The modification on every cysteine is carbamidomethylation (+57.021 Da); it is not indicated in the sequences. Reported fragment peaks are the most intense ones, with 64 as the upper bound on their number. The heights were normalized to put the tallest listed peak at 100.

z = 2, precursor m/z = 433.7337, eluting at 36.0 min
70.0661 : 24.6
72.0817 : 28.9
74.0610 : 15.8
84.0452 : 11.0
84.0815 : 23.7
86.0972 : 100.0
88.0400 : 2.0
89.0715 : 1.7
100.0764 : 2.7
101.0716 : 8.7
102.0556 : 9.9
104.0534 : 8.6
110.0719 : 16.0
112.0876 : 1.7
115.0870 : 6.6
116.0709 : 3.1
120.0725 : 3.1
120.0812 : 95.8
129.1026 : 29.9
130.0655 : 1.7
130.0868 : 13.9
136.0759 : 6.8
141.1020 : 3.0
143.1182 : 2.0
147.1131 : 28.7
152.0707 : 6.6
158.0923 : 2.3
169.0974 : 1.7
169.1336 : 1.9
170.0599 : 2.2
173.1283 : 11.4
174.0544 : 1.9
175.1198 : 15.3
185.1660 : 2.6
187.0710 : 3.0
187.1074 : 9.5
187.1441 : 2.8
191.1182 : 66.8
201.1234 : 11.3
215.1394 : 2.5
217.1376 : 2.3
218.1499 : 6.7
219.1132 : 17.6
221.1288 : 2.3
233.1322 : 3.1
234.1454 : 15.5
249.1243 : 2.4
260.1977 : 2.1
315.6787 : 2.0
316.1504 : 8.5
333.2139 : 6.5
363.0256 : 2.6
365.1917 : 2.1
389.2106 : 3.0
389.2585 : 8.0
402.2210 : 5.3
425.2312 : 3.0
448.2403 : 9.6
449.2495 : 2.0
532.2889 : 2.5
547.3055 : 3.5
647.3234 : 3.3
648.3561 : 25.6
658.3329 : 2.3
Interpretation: AFTVDVSK
Chance of being right: 0.99
Alternatives: n/a
PTMs: none
Elemental formula: C39H63N9O13
Calculated monoisotopic mass: 865.4545 Da
Share of listed intensity explained: 59%
Source protein: Short-chain dehydrogenase/reductase SDR (Pden_1040, A1B0V7)
Position in protein: 57-64
Protein's organism: Paracoccus denitrificans
Precursor neutral mass: 865.453 Da
Order not fixed by the main ion series: A1-F2
Matched peaks:
  72.0817 immonium V
  74.0610 immonium T
  84.0815 immonium K-NH3
  88.0400 immonium D
  120.0812 immonium F
  129.1026 y1-H2O
  130.0868 y1-NH3
  147.1131 y1
  169.0974 VS-H2O internal
  173.1283 TV-CO internal
  187.1074 VS internal
  191.1182 a2
  201.1234 TV internal
  219.1132 b2
  221.1288 FT-CO internal
  234.1454 y2
  249.1243 FT internal
  315.6787 y6-H2O²⁺
  316.1504 TVD internal
  333.2139 y3
  389.2106 y7-H2O²⁺
  448.2403 y4
  547.3055 y5
  648.3561 y6

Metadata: The analysed material came from Paracoccus denitrificans PD1222. Sample details: strain: PD1222; material: cells; time: mid-exponential phase; extract: SDS lysate, tryptic peptides (SP3). Protease for the digest: trypsin. Run on Q Exactive.